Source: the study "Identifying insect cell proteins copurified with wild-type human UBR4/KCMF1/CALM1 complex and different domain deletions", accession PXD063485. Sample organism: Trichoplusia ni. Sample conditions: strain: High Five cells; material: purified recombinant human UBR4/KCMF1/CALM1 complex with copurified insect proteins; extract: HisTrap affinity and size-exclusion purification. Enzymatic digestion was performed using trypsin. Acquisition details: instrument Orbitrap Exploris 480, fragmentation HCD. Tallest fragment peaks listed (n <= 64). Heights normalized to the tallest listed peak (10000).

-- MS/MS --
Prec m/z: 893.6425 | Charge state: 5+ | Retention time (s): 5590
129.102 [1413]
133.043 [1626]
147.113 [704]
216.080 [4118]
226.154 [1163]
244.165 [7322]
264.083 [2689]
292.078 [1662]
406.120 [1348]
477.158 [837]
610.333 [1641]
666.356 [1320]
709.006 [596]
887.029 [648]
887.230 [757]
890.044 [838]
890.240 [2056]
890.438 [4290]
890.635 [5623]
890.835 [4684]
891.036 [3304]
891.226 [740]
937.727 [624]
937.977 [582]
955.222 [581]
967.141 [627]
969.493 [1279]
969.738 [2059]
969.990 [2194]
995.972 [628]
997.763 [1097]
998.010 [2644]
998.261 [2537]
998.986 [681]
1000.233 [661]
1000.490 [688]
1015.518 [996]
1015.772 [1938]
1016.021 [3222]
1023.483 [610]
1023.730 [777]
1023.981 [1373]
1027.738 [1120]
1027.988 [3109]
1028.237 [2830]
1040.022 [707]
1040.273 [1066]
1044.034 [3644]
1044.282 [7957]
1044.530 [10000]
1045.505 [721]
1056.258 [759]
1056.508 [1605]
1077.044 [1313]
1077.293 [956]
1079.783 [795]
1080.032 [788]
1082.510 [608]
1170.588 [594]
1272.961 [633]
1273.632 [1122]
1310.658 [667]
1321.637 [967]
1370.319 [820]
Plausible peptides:
  C[Carbamidomethyl]MNALQQVTARQGRPILIC[Carbamidomethyl]EEGDKETMDFASRC[Carbamidomethyl]LQIPK (90%)
Modified residues: carbamidomethylation on C1, carbamidomethylation on C19 and carbamidomethylation on C33; Calculated monoisotopic mass: 4463.1640 Da; Precursor mass error: +2.7 ppm; Matched intensity: 34%; Backbone bonds with an ion: 8 of 37; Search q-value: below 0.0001; Taxon: Trichoplusia ni; Residues the ladder does not order: C1-M2, L5-E20, E21-T26, M27-D28, F29-I36
Explained peaks:
m/z 129.102: y1-18
m/z 133.043: a1
m/z 147.113: y1
m/z 226.154: y2-18
m/z 244.165: y2
m/z 264.083: a2
m/z 292.078: b2
m/z 406.120: b3
m/z 477.158: b4
m/z 610.333: y10^2+
m/z 709.006: y18^3+
m/z 890.044: p-18^5+
m/z 890.240: p-17^5+
m/z 890.438: p-17^5+ isotope
m/z 890.635: p-17^5+ 2nd isotope
m/z 890.835: p-17^5+ 3rd isotope
m/z 1000.490: b26^3+
m/z 1082.510: b28^3+
m/z 1170.588: b20^2+